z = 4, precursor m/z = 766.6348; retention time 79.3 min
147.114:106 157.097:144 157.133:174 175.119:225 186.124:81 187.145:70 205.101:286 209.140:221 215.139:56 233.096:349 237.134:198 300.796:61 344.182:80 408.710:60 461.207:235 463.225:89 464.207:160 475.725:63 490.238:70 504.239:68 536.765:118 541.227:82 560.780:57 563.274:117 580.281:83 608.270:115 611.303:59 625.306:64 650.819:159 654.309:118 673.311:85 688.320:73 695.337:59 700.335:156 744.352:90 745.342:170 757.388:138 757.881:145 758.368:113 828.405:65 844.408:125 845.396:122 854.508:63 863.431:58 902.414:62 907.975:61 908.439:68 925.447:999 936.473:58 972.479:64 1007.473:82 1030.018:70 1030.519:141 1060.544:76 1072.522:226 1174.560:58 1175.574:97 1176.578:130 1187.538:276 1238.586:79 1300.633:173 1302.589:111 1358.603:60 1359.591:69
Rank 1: (+57.02)-ALNDHHVYLEGTLLKPNM(+15.99)VTAGHAC(+57.02)TK (very low, 20%); else ALNDH(+57.02)HVYLEGTLLKPNM(+15.99)VTAGHAC(+57.02)TK (very low, 10%); else ALNDHH(+57.02)VYLEGTLLKPNM(+15.99)VTAGHAC(+57.02)TK (very low, 5%)
Same sequence; the site is what is uncertain.
Measured neutral mass: 3062.510 Da
Identified fragments (first sequence):
ion	m/z
y11-H2O	1187.54
b6	745.34
b7	844.41
y8	845.40
b5	608.27
y12	1302.59
y1	147.11
y7	744.35
y6	673.31
b8	1007.47
b18²⁺	1060.54
b8²⁺	504.24
y18²⁺	972.48
b10²⁺	625.31
y17²⁺	907.98
b12-H2O²⁺	695.34
b9²⁺	560.78

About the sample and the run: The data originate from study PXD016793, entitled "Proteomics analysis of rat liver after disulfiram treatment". The sample derives from Rattus norvegicus. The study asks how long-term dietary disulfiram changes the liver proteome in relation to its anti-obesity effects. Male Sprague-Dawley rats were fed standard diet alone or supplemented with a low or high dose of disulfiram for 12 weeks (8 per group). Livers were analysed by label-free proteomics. Sample conditions: strain: Sprague-Dawley; material: liver; treatment: disulfiram; dose: 100 mg/kg body weight; medium: standard diet; time: 12 weeks. Digestion enzyme: trypsin. MS/MS on Q Exactive, fragmentation by HCD.